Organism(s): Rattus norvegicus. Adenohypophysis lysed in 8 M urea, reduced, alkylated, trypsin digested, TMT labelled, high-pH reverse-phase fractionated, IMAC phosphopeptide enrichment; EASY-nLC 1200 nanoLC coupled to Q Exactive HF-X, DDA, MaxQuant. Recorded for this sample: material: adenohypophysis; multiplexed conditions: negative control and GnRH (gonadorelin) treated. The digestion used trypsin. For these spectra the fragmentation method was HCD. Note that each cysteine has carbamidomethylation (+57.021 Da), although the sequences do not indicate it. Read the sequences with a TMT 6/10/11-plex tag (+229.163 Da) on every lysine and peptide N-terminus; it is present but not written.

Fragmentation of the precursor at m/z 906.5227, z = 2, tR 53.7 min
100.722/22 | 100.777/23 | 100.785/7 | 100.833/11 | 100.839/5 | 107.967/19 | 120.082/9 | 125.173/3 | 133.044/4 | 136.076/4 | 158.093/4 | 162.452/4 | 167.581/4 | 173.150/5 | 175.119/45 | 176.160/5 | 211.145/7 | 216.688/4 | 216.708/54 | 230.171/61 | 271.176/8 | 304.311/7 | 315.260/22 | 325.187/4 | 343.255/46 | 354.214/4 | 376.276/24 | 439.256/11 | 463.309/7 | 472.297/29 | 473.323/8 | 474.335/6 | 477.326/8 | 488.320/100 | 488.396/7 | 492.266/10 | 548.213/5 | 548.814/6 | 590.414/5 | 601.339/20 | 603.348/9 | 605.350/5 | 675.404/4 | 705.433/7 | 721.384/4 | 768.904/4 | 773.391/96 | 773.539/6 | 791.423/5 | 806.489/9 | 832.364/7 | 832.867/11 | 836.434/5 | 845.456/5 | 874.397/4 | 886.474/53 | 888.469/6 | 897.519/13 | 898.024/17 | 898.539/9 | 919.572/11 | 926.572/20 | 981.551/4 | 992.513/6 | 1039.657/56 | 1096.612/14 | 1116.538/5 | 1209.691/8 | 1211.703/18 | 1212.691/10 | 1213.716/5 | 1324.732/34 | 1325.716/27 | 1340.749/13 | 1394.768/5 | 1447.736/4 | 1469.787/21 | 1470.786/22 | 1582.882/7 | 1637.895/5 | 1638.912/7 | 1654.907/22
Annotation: 158.093 = y1-NH3, 175.119 = y1, 211.145 = internal LP, 230.171 = tag ion, 271.176 = y2-NH3, 315.260 = a1, 343.255 = b1, 439.256 = internal DLPL, 472.297 = b2, 488.320 = y4, 601.339 = b3, 603.348 = y5, 773.391 = b5, 886.474 = b6, 897.519 = precursor-H2O^2, 898.024 = precursor-H2O^2+i, 926.572 = y8, 1039.657 = y9, 1096.612 = b8, 1209.691 = b9, 1211.703 = y11, 1324.732 = b10, 1340.749 = y12, 1469.787 = y13, 1470.786 = y13+i
Peptide call: IEEGDLPLIDSLIR, probability 99%
PTMs: only the fixed ones; Formula: C78[13C]4H139N18[15N]O26; Precursor mass error: +3.6 ppm; Explained intensity: 60%; Cleavages seen: 9 of 13; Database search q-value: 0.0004; Protein: Protein SAAL1 (Saal1, A0A0G2JUP9); Species: Rattus norvegicus